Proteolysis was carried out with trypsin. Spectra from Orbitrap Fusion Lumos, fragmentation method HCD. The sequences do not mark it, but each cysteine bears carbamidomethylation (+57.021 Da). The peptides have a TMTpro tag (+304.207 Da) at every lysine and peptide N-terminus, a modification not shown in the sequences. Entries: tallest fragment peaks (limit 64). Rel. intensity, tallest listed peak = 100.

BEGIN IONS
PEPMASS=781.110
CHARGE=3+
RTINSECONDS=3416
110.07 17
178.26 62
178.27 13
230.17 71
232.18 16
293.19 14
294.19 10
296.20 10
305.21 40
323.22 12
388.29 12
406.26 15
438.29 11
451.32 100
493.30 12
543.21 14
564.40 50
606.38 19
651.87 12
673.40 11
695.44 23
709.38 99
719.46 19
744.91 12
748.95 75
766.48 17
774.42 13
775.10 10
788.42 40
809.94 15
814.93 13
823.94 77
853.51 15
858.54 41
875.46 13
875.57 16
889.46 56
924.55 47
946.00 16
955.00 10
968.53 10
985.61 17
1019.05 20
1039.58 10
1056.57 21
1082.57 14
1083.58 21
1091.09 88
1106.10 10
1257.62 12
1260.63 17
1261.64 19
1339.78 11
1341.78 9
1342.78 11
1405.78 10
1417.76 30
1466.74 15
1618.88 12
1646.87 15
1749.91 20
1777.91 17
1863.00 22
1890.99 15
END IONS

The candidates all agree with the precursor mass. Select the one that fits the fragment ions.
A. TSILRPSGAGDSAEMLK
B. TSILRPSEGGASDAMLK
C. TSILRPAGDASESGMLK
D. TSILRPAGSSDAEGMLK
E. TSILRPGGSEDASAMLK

Option E. Matched b and y ions stand at 17 for A, 21 for B, 17 for C, 17 for D and 26 for E.

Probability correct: 0.99
Interpreted peaks:
- intact tag, 305.21
- b1, 406.26
- b5++, 438.29
- y1, 451.32
- b2, 493.30
- int(PGGSED), 543.21
- y2, 564.40
- b3, 606.38
- b10++, 651.87
- y3, 695.44
- b11++, 709.38
- b4, 719.46
- b12++, 744.91
- y4, 766.48
- precursor-H2O+++, 775.10
- b13++, 788.42
- b14-H2O++, 814.93
- b14++, 823.94
- y5, 853.51
- b5-NH3, 858.54
- b5, 875.57
- b15++, 889.46
- y6, 924.55
- b16++, 946.00
- y16++, 968.53
- y7, 1039.58
- b11, 1417.76
- y12, 1466.74
- a14, 1618.88
- b14, 1646.87
- a15, 1749.91
- b15, 1777.91
- a16, 1863.00
- b16, 1890.99